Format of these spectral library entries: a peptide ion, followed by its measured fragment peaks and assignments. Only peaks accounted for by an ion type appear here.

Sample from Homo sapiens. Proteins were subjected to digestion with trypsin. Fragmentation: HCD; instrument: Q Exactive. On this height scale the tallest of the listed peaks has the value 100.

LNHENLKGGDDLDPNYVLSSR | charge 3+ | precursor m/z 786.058
peak 110.071 / 11 = Imm-H
peak 136.075 / 7 = Imm-Y
peak 175.119 / 11 = y1
peak 183.113 / 5 = internal LS-H2O
peak 201.124 / 6 = internal LS
peak 212.103 / 10 = internal PN
peak 228.134 / 5 = b2
peak 229.118 / 4 = internal DL
peak 349.183 / 11 = y3
peak 365.193 / 8 = b3
peak 375.166 / 4 = internal PNY
peak 462.266 / 24 = y4
peak 468.250 / 30 = y8^2
peak 494.235 / 8 = b4
peak 539.764 / 5 = b10^2
peak 561.335 / 24 = y5
peak 588.768 / 4 = b11-NH3^2
peak 597.278 / 9 = b11^2
peak 608.278 / 6 = b5
peak 653.823 / 5 = b12^2
peak 702.325 / 4 = b13-H2O^2
peak 702.821 / 10 = b13-NH3^2
peak 704.337 / 4 = b6-NH3
peak 711.336 / 22 = b13^2
peak 721.362 / 15 = b6
peak 724.397 / 23 = y6
peak 780.378 / 5 = p-NH3^3
peak 838.440 / 19 = y7
peak 918.466 / 7 = y8-NH3
peak 935.493 / 100 = y8
peak 1050.519 / 20 = y9
peak 1163.608 / 5 = y10
peak 1278.629 / 4 = y11
peak 1404.637 / 4 = b13-NH3
peak 1421.662 / 15 = b13
peak 1507.687 / 5 = y14
Estimated confidence: confident, 99%

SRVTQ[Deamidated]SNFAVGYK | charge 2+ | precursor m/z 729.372
peak 120.081 / 30 = Imm-F
peak 129.102 / 41 = y1-H2O
peak 130.086 / 30 = y1-NH3
peak 136.075 / 60 = Imm-Y
peak 147.112 / 62 = y1
peak 193.097 / 10 = internal GY-CO
peak 221.092 / 2 = internal GY
peak 227.113 / 20 = b2-NH3
peak 228.134 / 3 = internal AVG
peak 244.140 / 8 = b2
peak 292.165 / 7 = y2-H2O
peak 310.176 / 40 = y2
peak 326.183 / 3 = b3-NH3
peak 343.209 / 3 = b3
peak 367.197 / 100 = y3
peak 378.685 / 4 = b7-H2O^2
peak 387.691 / 5 = b7^2
peak 444.257 / 2 = b4
peak 452.218 / 4 = b8-H2O^2
peak 452.712 / 4 = b8-NH3^2
peak 461.224 / 28 = b8^2
peak 466.265 / 40 = y4
peak 487.737 / 3 = b9-H2O^2
peak 488.230 / 4 = b9-NH3^2
peak 496.742 / 16 = b9^2
peak 537.303 / 15 = y5
peak 573.298 / 11 = b5
peak 574.787 / 3 = b11^2
peak 660.330 / 5 = b6
peak 677.348 / 3 = y12-NH3^2
peak 684.370 / 5 = y6
peak 720.365 / 14 = p-H2O^2
peak 774.372 / 44 = b7
peak 798.412 / 3 = y7
peak 885.445 / 9 = y8
peak 893.445 / 14 = a8
peak 921.440 / 33 = b8
peak 964.482 / 28 = a9
peak 975.451 / 4 = b9-NH3
peak 992.477 / 91 = b9
peak 1014.487 / 6 = y9
peak 1063.550 / 65 = a10
peak 1091.545 / 66 = b10
peak 1115.532 / 11 = y10
peak 1120.570 / 10 = a11
peak 1148.566 / 91 = b11
peak 1214.602 / 10 = y11
peak 1283.635 / 26 = a12
peak 1311.630 / 32 = b12
Estimated confidence: confident, 99%